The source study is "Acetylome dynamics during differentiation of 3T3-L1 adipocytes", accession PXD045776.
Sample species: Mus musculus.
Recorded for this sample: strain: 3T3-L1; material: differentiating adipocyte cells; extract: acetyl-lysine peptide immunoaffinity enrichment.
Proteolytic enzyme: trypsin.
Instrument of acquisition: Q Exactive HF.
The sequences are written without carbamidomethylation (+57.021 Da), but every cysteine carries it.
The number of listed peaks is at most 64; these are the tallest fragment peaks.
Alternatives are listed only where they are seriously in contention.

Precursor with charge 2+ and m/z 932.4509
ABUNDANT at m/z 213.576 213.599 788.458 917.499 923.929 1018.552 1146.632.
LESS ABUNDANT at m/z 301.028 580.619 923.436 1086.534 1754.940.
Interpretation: DSQEEEKTEALTSAK(ac)R
ID confidence: 0.90
Modified residues: acetylation on K15
Elemental formula: C75H126N22O33
Mass error: +0.8 ppm
Intensity explained: 60%
Observed mass: 1862.887 Da
Ion assignments:
* 1018.552 = y9
* 917.499 = y8
* 788.458 = y7
* 1146.632 = y10
* 923.929 = precursor-17^2
* 923.436 = precursor-18^2